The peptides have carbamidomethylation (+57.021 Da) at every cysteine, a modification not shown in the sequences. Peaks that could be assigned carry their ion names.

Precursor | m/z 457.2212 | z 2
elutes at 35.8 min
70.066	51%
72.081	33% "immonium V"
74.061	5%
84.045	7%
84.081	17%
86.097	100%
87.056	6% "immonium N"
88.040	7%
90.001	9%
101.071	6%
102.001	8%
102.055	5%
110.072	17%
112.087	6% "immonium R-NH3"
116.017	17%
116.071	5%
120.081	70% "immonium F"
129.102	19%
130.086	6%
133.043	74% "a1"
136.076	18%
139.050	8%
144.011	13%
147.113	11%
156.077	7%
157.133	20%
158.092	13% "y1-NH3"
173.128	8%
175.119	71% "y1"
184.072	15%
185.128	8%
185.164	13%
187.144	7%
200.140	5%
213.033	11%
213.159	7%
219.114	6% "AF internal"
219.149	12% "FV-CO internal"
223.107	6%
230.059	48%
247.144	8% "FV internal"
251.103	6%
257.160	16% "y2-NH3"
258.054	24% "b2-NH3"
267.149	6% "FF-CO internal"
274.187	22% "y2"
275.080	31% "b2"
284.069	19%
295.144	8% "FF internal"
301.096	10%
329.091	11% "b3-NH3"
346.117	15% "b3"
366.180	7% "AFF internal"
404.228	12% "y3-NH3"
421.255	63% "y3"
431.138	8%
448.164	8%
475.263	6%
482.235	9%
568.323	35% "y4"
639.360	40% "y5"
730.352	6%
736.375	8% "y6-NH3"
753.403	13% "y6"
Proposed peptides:
- CNAFFVR [near certain, 99%]
Formula: C41H60N12O10S
Theoretical neutral mass: 912.4276 Da
Error: +0.3 ppm
Share of listed intensity explained: 52%
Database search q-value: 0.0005
Neutral mass: 912.428 Da
Termini: one end was not made by the enzyme
Residues the ladder does not order: none

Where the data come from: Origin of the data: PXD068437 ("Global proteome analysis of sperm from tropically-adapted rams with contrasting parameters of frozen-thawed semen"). organism=Ovis aries. Protease for the digest: trypsin. Note that the instrument was Q Exactive Plus.